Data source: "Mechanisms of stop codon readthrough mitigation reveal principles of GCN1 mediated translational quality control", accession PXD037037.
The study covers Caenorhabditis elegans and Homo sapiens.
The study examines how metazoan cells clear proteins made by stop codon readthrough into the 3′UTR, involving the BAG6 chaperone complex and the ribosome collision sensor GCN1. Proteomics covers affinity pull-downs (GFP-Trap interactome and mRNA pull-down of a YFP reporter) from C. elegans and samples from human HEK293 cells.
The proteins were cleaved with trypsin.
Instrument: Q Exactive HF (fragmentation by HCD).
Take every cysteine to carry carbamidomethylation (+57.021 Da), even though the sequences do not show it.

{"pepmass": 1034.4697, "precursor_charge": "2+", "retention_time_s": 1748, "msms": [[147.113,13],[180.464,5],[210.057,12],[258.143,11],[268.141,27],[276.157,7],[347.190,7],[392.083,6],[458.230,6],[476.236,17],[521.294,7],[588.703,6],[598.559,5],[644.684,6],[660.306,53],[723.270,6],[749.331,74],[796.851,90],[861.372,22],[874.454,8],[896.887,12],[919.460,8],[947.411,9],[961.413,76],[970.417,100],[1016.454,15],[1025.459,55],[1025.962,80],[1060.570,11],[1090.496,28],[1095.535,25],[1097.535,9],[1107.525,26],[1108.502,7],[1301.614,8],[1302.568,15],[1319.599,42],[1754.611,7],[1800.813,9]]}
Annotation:
* 147.11 = y1
* 258.14 = y2-H2O
* 268.14 = b2
* 276.16 = y2
* 347.19 = y3
* 476.24 = y4
* 521.29 = b4
* 660.31 = b11^2
* 749.33 = y7
* 796.85 = b14^2
* 861.37 = b15^2
* 896.89 = b16^2
* 961.41 = y9
* 1025.46 = parent-H2O^2
* 1025.96 = parent-H2O^2 M+1
* 1090.50 = b9-NH3
* 1107.53 = b9
* 1302.57 = b11-NH3
* 1319.60 = b11
Sequences that fit:
* (-17.03)-QRPREEQAEPDGTDEAEK: 0.90
Mods: cyclisation to pyroglutamate on the N-terminus
Molecular formula: C83H130N26O36
Calculated mass: 2066.9141 Da
Mass error: +5.2 ppm
Explained intensity: 71%
Backbone bonds with an ion: 8 of 17
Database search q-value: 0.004
Measured neutral mass: 2066.925 Da
Residues the ladder does not order: Q1-R2, P3-R4, E5-E9, P10-D11, G12-D14